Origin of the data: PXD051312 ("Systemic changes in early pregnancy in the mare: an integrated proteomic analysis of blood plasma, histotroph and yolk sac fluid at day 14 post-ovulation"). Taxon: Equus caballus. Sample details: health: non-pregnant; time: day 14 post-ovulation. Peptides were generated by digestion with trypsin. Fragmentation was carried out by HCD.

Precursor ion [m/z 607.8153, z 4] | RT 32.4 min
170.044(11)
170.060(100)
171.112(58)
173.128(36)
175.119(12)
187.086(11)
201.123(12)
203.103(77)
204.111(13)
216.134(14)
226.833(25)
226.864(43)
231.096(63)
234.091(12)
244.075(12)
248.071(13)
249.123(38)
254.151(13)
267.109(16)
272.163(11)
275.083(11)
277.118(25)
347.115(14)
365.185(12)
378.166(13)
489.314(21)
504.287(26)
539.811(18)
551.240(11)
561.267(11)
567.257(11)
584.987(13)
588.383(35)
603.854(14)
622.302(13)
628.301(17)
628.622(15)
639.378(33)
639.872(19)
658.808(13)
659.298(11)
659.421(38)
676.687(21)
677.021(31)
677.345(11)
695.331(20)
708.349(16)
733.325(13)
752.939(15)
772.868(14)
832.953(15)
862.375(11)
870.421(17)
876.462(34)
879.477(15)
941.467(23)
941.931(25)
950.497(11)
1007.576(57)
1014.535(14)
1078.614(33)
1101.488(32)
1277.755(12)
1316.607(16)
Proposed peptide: AVTEFESC[+57.0215]NLAKAPNHAVVSRK
Match confidence: 0.99
Modified residues: carbamidomethylation on C8 | Calculated monoisotopic mass: 2427.2329 Da | Share of listed intensity explained: 36% | Backbone bonds with an ion: 13 of 21 | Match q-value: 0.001 | Source protein: Transferrin (O97966) | Taxon: Equus caballus | Residues the ladder does not order: A1-V2, F5-E6, N9-L10, P14-H16, V19-K22
Ions assigned: 171.112 [b2]; 254.151 [b3-H2O]; 272.163 [b3]; 378.166 [int. TEF]; 489.314 [y4]; 504.287 [y9(2+)]; 539.811 [y10(2+)]; 588.383 [y5]; 603.854 [y11(2+)]; 639.378 [y12(2+)]; 659.298 [b6-H2O]; 659.421 [y6]; 676.687 [y18(3+)]; 677.021 [y18(3+) iso1]; 752.939 [y14(2+)]; 832.953 [y15(2+)]; 876.462 [y16(2+)]; 1007.576 [y9]; 1014.535 [y18(2+)]; 1078.614 [y10]; 1277.755 [y12]